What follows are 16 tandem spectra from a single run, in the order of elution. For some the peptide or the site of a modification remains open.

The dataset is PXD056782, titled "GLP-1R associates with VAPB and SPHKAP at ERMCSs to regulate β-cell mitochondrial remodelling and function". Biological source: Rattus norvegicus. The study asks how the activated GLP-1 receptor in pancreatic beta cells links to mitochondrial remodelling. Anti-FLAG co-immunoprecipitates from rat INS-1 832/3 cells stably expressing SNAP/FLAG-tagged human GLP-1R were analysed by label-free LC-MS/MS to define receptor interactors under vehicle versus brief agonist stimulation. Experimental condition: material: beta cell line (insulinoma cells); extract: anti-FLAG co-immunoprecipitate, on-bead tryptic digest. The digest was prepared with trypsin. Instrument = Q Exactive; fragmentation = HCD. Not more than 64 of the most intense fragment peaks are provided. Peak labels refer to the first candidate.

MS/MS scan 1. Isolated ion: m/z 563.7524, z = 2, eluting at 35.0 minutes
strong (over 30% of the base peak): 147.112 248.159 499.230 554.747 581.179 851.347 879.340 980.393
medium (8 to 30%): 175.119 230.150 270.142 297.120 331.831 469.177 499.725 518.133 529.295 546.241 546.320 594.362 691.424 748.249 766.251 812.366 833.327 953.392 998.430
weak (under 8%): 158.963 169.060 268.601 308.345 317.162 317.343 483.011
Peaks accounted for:
147.112 → y1 +K
248.159 → y2 +T
546.320 → y5 +QGL
812.366 → y7 +E[Cation:Na]D
499.230 → y9^2+ +GQ
581.179 → b5
766.251 → b7 +QG
879.340 → b8 +L
980.393 → b9 +T
230.150 → y2-18
529.295 → y5-17
169.060 → b2-18
297.120 → b3-18
748.249 → b7-18
851.347 → a8
554.747 → prec-18^2+
Potential peptides:
  EGQEDQGLTK and a sodium ion in place of a proton (+21.982 Da), position not fixed by the fragments: strong

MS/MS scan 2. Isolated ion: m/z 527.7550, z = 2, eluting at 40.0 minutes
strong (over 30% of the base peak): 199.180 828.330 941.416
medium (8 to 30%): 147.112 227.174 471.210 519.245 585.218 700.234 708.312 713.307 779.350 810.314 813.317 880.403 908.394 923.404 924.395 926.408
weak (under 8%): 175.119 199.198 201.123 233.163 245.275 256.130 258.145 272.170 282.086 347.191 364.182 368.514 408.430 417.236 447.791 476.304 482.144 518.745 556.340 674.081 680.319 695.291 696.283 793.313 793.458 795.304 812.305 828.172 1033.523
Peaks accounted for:
147.112 → y1 +K
347.191 → y3 +AE
713.307 → y6 +QSE[Cation:Na]
828.330 → y7 +D
941.416 → y8 +L
471.210 → y8^2+
227.174 → b2 +IL
708.312 → b6
779.350 → b7 +A
908.394 → b8 +E
258.145 → y2-18
695.291 → y6-18
696.283 → y6-17
810.314 → y7-18
923.404 → y8-18
924.395 → y8-17
199.180 → a2
680.319 → a6
880.403 → a8
518.745 → prec-18^2+
519.245 → prec-17^2+
482.144 → int DQSE[Cation:Na]
Potential peptides:
  ILDQSEAEK, carrying a sodium ion in place of a proton (+21.982 Da) at an undetermined site: strong
Source protein: Major vault protein (Mvp, Q62667)

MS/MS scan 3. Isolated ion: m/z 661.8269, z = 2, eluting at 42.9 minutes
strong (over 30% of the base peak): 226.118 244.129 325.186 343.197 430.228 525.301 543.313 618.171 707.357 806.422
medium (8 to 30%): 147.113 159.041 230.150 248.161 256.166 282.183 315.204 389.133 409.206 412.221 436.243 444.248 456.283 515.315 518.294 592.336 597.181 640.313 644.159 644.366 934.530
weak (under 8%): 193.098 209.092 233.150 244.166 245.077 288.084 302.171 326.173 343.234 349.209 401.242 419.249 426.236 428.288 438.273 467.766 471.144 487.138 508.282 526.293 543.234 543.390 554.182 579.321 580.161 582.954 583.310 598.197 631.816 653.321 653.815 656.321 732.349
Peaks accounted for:
147.113 → y1 +K
248.161 → y2 +T
349.209 → y3 +T
436.243 → y4 +S
592.336 → y6 +GV
707.357 → y7 +D
806.422 → y8 +V
934.530 → y9 +K
467.766 → y9^2+
518.294 → y10^2+ +T
159.041 → b1 +[Carbamyl]-D
288.084 → b2 +E
389.133 → b3 +T
230.150 → y2-18
653.321 → prec-17^2+
226.118 → int GVS-18
244.129 → int GVS
343.197 → int KVD
444.248 → int TKVD
Potential peptides:
  [Carbamyl]-DETKVDGVSTTK: strong
PTMs: carbamylation on the N-terminus
Source protein: Eukaryotic translation initiation factor 4B (Eif4b, Q5RKG9)

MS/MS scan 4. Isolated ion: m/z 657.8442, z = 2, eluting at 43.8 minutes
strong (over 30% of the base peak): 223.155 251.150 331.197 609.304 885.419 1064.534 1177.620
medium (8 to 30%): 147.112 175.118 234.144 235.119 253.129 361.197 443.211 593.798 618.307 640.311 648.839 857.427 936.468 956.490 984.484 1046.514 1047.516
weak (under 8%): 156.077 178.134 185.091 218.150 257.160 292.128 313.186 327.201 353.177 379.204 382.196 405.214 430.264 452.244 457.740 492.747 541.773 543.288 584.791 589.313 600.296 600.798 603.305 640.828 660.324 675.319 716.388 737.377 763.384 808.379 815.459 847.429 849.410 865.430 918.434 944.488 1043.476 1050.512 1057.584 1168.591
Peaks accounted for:
147.112 → y1 +K
234.144 → y2 +S
331.197 → y3 +P
430.264 → y4 +V
737.377 → y7 +GVE[Cation:Na]
865.430 → y8 +Q
936.468 → y9 +A
1064.534 → y10 +Q
1177.620 → y11 +L
589.313 → y11^2+
251.150 → b2 +HL
379.204 → b3 +Q
885.419 → b8
443.211 → b8^2+
984.484 → b9 +V
492.747 → b9^2+
584.791 → b11^2+ +PS
313.186 → y3-18
847.429 → y8-18
1046.514 → y10-18
1047.516 → y10-17
361.197 → b3-18
618.307 → b6-17
716.388 → b7-18
223.155 → a2
857.427 → a8
956.490 → a9
648.839 → prec-18^2+
185.091 → int PS
Potential peptides:
  HLQAQGVEVPSK with a sodium ion in place of a proton (+21.982 Da) (unlocalised): strong

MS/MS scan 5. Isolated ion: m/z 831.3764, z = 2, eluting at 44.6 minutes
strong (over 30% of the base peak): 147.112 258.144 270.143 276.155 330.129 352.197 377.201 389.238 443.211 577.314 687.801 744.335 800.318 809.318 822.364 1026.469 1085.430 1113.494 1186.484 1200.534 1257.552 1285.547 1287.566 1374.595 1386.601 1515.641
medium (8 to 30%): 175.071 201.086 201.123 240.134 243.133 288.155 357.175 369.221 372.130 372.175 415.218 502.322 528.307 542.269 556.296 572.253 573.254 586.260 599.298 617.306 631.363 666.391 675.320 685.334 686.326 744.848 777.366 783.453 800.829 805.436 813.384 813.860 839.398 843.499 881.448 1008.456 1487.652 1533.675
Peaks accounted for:
147.112 → y1 +K
276.155 → y2 +E
377.201 → y3 +T
577.314 → y5 +TV
1026.469 → y10
1113.494 → y11 +S
1200.534 → y12 +S
1287.566 → y13 +S
1374.595 → y14 +S
687.801 → y14^2+
744.335 → y15^2+ +L
175.071 → b2 +SS
288.155 → b3 +L
1085.430 → b12
1186.484 → b13 +T
1285.547 → b14 +V
1386.601 → b15 +T
1515.641 → b16 +E
258.144 → y2-18
1008.456 → y10-18
270.143 → b3-18
357.175 → b4-18
1257.552 → a14
1487.652 → a16
822.364 → prec-18^2+
201.123 → int SL
Potential peptides:
  SSLSSSSPSAGDTVTEK + a sodium ion in place of a proton (+21.982 Da) (site open): strong
Source protein: Leucine-rich PPR motif-containing protein, mitochondrial (Lrpprc, Q5SGE0)

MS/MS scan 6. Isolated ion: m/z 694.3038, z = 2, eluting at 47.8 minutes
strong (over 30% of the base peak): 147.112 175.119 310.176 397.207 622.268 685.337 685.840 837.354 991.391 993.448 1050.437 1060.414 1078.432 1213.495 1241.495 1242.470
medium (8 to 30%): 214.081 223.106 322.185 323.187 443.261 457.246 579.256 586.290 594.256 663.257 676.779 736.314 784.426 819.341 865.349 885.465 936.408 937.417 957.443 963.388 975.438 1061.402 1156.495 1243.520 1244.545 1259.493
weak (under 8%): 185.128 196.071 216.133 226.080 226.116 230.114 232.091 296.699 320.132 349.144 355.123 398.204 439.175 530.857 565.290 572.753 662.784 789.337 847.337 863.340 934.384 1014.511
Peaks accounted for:
147.112 → y1 +K
310.176 → y2 +Y
397.207 → y3 +S
736.314 → y6 +STE[Cation:Na]
837.354 → y7 +T
993.448 → y9 +GV
1156.495 → y10 +Y
622.268 → y11^2+ +S
232.091 → b3 +GSS
991.391 → b10
1078.432 → b11 +S
1241.495 → b12 +Y
819.341 → y7-18
975.438 → y9-18
214.081 → b3-18
1060.414 → b11-18
1050.437 → a11
1213.495 → a12
Potential peptides:
  GSSYGVTSTESYK plus a sodium ion in place of a proton (+21.982 Da), site not determined: strong
Source protein: RNA-binding protein 10 (Rbm10, P70501)

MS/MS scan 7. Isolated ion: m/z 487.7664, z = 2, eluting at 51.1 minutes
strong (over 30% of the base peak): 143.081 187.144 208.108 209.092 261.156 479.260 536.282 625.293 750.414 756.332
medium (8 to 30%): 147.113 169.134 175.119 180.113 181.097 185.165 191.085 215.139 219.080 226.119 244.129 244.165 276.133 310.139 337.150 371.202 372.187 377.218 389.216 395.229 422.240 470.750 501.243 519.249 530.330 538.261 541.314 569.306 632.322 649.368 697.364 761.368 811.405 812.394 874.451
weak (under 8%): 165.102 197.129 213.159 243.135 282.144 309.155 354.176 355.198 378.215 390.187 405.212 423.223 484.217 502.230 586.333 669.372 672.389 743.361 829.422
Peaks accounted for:
147.113 → y1 +K
632.322 → y5
761.368 → y6 +E
874.451 → y7 +L
213.159 → b2 +VL
372.187 → y3-18
743.361 → y6-18
185.165 → a2
Potential peptides:
  VLELENEK selected as M+1: moderate
  VLELEENK selected as M+1: very weak

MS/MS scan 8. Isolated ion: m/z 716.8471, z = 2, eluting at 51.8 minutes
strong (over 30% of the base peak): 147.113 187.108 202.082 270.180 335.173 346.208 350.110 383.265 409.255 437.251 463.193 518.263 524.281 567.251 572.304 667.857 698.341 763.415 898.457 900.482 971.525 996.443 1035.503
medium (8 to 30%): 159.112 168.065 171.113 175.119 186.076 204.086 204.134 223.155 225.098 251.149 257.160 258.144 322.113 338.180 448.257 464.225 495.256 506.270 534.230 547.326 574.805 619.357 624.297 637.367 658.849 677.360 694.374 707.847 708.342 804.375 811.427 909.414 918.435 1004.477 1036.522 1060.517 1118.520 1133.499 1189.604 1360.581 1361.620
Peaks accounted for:
147.113 → y1 +K
346.208 → y3 +AQ
572.304 → y5 +PE
909.414 → y8 +LGS[Phospho]
996.443 → y9 +S
1133.499 → y10 +H
567.251 → y10^2+
187.108 → b2 +SV
437.251 → b4 +IH
524.281 → b5 +S
637.367 → b6 +L
257.160 → y2-18
258.144 → y2-17
698.341 → y7-98
811.427 → y8-98
898.457 → y9-98
518.263 → y10-98^2+
574.805 → y11-98^2+
506.270 → b5-18
619.357 → b6-18
763.415 → b8-98
495.256 → b10-98^2+
159.112 → a2
409.255 → a4
667.857 → prec-98^2+
707.847 → prec-18^2+
171.113 → int LG
223.155 → int IH-28
225.098 → int HS
251.149 → int IH
338.180 → int IHS
Potential peptides:
  SVIHSLGS[Phospho]PEAQK: very strong
PTMs: phosphorylation on S8
Source protein: Paternally-expressed gene 3 protein (Peg3, A0A8I5Y6D0)

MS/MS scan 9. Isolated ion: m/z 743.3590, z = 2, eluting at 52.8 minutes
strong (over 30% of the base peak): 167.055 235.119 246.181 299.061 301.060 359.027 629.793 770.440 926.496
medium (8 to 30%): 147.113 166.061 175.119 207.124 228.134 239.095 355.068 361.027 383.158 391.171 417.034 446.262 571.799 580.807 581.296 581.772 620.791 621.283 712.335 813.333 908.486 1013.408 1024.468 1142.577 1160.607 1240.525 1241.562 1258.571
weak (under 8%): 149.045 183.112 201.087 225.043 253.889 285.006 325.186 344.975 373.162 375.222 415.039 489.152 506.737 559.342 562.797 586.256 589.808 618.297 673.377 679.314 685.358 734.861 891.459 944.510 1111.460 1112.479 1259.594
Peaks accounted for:
147.113 → y1 +K
246.181 → y2 +V
375.222 → y3 +E
446.262 → y4 +A
559.342 → y5 +L
673.377 → y6 +N
770.440 → y7 +P
1024.468 → y9 +SS[Phospho]
1258.571 → y11 +PH
629.793 → y11^2+
228.134 → b3 +GAV
325.186 → b4 +P
813.333 → b8
1240.525 → b12
926.496 → y9-98
1160.607 → y11-98
1241.562 → y11-17
580.807 → y11-98^2+
620.791 → y11-18^2+
621.283 → y11-17^2+
618.297 → b7-98
201.087 → int AE
207.124 → int PH-28
235.119 → int PH
Potential peptides:
  GAVPHSS[Phospho]PNLAEVK: weak
  GAVPHS[Phospho]SPNLAEVK: weak
Source protein: Protein deacetylase HDAC6 (Hdac6, A0A8I6GM68)

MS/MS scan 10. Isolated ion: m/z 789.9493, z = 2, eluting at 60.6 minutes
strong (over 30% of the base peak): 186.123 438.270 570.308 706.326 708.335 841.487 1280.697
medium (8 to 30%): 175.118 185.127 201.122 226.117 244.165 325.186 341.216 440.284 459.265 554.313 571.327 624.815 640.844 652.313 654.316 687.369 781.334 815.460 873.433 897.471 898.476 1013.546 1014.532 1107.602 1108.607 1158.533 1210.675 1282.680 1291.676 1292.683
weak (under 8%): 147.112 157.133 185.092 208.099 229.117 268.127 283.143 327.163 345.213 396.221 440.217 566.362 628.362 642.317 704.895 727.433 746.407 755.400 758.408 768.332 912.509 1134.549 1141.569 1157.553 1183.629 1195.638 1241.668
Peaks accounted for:
147.112 → y1 +K
244.165 → y2 +P
345.213 → y3 +T
897.471 → y8
1107.602 → y10 +PL
554.313 → y10^2+
1291.676 → y12 +PS
185.127 → b2 +AL
157.133 → a2
898.476 → y8 M+1
1108.607 → y10 M+1
1292.683 → y12 M+1
Potential peptides:
  ALTPSPLAQQPQTPK selected as M+2: weak
  RKPSLGERHPPFR selected as M+2: very weak

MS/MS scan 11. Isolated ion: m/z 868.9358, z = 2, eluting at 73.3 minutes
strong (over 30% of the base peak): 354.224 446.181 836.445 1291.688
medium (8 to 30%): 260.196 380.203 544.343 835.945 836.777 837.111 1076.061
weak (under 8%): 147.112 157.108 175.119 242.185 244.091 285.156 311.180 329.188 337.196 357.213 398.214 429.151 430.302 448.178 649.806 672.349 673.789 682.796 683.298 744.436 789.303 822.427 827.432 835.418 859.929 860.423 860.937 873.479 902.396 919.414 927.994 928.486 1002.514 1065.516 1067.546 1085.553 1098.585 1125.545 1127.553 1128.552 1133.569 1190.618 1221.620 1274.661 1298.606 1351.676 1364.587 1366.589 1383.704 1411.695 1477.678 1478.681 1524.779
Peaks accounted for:
147.112 → y1 +K
260.196 → y2 +I
430.302 → y4 +GI
544.343 → y5 +N
1065.516 → y9
1291.688 → y11 +II
311.180 → b3 +RGP
446.181 → b4 +C[Dioxidation]
672.349 → b6 +II
835.418 → b7 +Y
1364.587 → b12
682.796 → b12^2+
1477.678 → b13 +I
242.185 → y2-18
1274.661 → y11-17
429.151 → b4-17
673.789 → b12-18^2+
859.929 → prec-18^2+
860.423 → prec-17^2+
244.091 → int NE
285.156 → int NGI
1478.681 → b13 M+1
Potential peptides:
  RGPC[Dioxidation]IIYNEDNGIIK: strong
PTMs: dioxidation on C4

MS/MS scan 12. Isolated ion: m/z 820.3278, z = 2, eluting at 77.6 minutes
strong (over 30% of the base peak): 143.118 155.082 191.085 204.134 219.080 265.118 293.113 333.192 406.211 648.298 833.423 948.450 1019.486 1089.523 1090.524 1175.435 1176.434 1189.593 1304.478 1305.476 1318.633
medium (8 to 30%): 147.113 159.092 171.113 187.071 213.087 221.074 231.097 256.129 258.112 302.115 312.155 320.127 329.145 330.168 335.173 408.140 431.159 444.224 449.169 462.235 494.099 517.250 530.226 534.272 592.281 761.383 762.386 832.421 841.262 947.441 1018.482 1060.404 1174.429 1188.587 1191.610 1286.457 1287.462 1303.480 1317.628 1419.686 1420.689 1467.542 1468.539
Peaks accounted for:
147.113 → y1 +K
204.134 → y2 +G
335.173 → y3 +M
406.211 → y4 +A
534.272 → y5 +Q
1176.434 → y11
1305.476 → y12 +E
1468.539 → y13 +Y
171.113 → b2 +GL
1304.478 → b12
517.250 → y5-17
1286.457 → b12-18
1287.462 → b12-17
143.118 → a2
408.140 → int YED
Potential peptides:
  GLYEDCSSCFQAMGK selected as M+1: strong
PTMs: none
Source protein: Cytokine-like nuclear factor N-PAC (Glyr1, Q5RKH0)

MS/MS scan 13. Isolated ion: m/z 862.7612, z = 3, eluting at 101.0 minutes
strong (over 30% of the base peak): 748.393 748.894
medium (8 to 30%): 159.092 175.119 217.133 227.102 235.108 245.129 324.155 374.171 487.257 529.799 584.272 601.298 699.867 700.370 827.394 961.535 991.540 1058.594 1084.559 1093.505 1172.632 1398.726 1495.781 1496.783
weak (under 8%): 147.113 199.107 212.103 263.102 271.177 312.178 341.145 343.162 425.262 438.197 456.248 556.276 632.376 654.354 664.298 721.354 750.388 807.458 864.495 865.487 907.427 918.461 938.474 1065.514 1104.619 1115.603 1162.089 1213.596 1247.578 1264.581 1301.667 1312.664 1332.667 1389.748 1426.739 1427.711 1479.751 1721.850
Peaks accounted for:
175.119 → y1 +R
312.178 → y2 +H
425.262 → y3 +L
807.458 → y6 +PWV
961.535 → y8 +PG
1058.594 → y9 +P
529.799 → y9^2+
1115.603 → y10 +G
1172.632 → y11 +G
1301.667 → y12 +E
1398.726 → y13 +P
699.867 → y13^2+
1495.781 → y14 +P
748.393 → y14^2+
918.461 → y17^2+ +NPE
263.102 → b2 +DF
235.108 → a2
212.103 → int GGP
324.155 → int PEP
341.145 → int NPE
374.171 → int PFE
438.197 → int NPEP
487.257 → int PFEL
601.298 → int PFELN
159.092 → immonium W
700.370 → y13^2+ M+1
748.894 → y14^2+ M+1
1496.783 → y14 M+1
Potential peptides:
  DFPFELNPEPPEGGPPGPWVLHR selected as M+2: very strong
PTMs: none
Source protein: N-terminal kinase-like protein (Scyl1, Q5M9F8)

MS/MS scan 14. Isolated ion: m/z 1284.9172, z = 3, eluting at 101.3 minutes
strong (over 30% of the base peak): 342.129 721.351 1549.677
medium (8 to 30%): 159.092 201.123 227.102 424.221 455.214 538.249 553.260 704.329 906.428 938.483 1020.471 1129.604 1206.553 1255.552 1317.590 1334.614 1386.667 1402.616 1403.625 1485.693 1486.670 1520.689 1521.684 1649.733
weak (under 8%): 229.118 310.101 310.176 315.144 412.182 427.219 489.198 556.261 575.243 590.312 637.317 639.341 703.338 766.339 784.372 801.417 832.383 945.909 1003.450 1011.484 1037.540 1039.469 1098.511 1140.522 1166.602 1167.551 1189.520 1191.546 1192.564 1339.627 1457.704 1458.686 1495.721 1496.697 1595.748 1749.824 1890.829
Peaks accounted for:
310.176 → y2 +YK
424.221 → y3 +N
553.260 → y4 +E
721.351 → y6 +PA
906.428 → y8 +GQ
1020.471 → y9 +N
1206.553 → y10 +W
1334.614 → y11 +Q
1520.689 → y12 +W
1649.733 → y13 +E
1039.469 → b9
1140.522 → b10 +T
1255.552 → b11 +D
1402.616 → b12 +F
1549.677 → b13 +F
1890.829 → b16 +PED
945.909 → b16^2+
703.338 → y6-18
704.329 → y6-17
832.383 → y7-17
1003.450 → y9-17
1189.520 → y10-17
1317.590 → y11-17
227.102 → b2-17
766.339 → b13-18^2+
1011.484 → a9
1521.684 → a13
201.123 → int SL
229.118 → int DI
315.144 → int WQ
342.129 → int PED
412.182 → int PAEN
455.214 → int PEDI
489.198 → int FPED
556.261 → int PEDIT
575.243 → int PAENY
159.092 → immonium W
1403.625 → b12 M+1
Potential peptides:
  DKVSLTC[Trioxidation]MITDFFPEDITVEWQWNGQPAENYK: moderate

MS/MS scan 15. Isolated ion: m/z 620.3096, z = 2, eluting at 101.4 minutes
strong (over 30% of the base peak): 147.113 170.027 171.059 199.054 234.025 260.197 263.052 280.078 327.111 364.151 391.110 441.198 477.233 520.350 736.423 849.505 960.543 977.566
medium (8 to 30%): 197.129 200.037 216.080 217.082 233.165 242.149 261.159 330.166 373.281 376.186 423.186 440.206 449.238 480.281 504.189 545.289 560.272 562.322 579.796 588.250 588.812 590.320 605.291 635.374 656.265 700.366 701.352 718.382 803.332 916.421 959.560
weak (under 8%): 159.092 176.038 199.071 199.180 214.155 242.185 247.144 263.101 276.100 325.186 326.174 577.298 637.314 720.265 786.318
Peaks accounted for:
147.113 → y1 +K
260.197 → y2 +L
373.281 → y3 +I
520.350 → y4 +F
635.374 → y5 +D
736.423 → y6 +T
849.505 → y7 +L
977.566 → y8 +Q
263.052 → b2 +[Formyl]-CM
391.110 → b3 +Q
504.189 → b4 +L
720.265 → b6 +TD
242.185 → y2-18
959.560 → y8-18
960.543 → y8-17
480.281 → y8-18^2+
199.071 → int TD-18
214.155 → int QL-28
217.082 → int TD
233.165 → int FI-28
242.149 → int QL
261.159 → int FI
263.101 → int DF
330.166 → int LTD
364.151 → int TDF
376.186 → int DFI
477.233 → int LTDF
Potential peptides:
  [Formyl]-CMQLTDFILK: strong
PTMs: formylation on the N-terminus

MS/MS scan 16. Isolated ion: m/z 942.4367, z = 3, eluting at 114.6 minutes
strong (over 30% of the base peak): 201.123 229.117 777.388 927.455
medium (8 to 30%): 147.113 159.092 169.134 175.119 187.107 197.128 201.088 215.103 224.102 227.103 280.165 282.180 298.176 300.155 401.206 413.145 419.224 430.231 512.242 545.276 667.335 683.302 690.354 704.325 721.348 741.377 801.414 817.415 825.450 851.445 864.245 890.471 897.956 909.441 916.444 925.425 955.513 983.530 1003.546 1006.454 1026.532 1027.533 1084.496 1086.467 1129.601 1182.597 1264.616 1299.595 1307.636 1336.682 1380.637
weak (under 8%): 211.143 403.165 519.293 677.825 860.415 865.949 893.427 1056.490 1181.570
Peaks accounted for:
147.113 → y1 +K
419.224 → y5
667.335 → y7 +TF
927.455 → y9 +PY
229.117 → b2 +VE
300.155 → b3 +A
909.441 → y9-18
201.123 → a2
403.165 → int CAN[Deamidated]L
Potential peptides:
  VEAEDVGVYYCAN[Deamidated]LQELPYTFGGGTK selected as M+1: weak
  VEAEDVGVYYCANLQ[Deamidated]ELPYTFGGGTK selected as M+1: very weak